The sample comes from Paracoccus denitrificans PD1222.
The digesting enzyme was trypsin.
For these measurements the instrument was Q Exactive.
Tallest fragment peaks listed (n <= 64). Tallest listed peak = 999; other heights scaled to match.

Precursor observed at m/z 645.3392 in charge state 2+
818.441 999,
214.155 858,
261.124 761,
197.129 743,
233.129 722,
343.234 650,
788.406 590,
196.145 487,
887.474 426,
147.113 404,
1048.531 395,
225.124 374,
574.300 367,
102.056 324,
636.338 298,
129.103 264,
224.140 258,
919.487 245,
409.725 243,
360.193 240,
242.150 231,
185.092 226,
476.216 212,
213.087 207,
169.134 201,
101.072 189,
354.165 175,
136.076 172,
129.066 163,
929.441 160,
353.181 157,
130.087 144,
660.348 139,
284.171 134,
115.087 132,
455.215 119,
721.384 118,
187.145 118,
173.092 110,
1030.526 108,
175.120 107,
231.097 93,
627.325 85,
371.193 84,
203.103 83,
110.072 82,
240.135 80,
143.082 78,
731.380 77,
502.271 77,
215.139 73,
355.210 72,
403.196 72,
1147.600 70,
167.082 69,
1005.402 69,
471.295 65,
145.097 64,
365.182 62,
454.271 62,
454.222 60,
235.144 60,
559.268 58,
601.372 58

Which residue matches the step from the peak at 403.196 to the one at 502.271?
gap=99.075; residue=valine (V); residue mass=99.068

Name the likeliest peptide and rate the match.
{"AAPYVGASAFAHK": "fairly confident, 90%"}

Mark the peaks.
110.072,H immonium
115.087,a2
129.103,y1-H2O
130.087,y1-NH3
136.076,Y immonium
143.082,b2
147.113,y1
240.135,b3
284.171,y2
355.210,y3
360.193,int(PYV)
403.196,b4
502.271,b5
574.300,y11²⁺
636.338,precursor-H2O²⁺
660.348,y6
731.380,y7
887.474,y9
1147.600,y11
Apparently also in the isolation window: QIETPSYQPVK (2+), giving b2 242.150, y3 343.234, b3 371.193, y4 471.295, y7 818.441, y8 919.487, y9 1048.531